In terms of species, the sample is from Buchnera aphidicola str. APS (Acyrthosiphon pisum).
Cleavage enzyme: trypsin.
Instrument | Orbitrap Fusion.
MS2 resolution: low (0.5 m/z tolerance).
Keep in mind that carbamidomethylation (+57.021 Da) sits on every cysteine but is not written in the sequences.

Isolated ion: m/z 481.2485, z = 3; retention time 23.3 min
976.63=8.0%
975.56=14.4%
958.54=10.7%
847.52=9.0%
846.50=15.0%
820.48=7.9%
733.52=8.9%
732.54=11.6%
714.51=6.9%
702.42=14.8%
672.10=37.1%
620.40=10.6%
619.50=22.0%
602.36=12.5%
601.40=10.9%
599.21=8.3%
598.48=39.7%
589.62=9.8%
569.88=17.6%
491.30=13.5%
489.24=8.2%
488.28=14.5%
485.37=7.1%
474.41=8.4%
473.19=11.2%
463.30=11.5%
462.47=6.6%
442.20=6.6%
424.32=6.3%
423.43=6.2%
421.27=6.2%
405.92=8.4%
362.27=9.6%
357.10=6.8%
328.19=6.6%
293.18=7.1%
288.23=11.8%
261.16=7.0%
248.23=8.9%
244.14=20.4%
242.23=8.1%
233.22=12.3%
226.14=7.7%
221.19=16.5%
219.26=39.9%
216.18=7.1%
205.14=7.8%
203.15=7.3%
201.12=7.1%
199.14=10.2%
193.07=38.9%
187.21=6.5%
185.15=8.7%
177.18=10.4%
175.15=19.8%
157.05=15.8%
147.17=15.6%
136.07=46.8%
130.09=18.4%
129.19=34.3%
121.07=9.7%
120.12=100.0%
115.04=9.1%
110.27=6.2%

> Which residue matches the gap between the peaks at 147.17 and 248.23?
The observed gap, 101.06, agrees with the residue mass of threonine (T), 101.05.

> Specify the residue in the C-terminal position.
Lysine (K)

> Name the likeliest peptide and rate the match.
  VFGYENLKENTK (0.99)

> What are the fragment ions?
- 120.12: imm F
- 129.19: y1-H2O
- 136.07: imm Y
- 147.17: y1
- 219.26: a2
- 248.23: y2
- 362.27: y3
- 488.28: y8 2+
- 491.30: y4
- 569.88: y9 2+
- 598.48: y10 2+
- 601.40: y5-H2O
- 602.36: y5-NH3
- 619.50: y5
- 620.40: y5 13C
- 672.10: y11 2+
- 714.51: y6-H2O
- 732.54: y6
- 846.50: y7
- 847.52: y7 13C
- 958.54: y8-NH3
- 975.56: y8
- 976.63: y8 13C

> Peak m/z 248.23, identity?
m/z 248.23, ion y2, the last 2 residues (TK), charge 1+.

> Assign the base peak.
Ion imm F is the peak at m/z 120.12: the immonium ion of phenylalanine.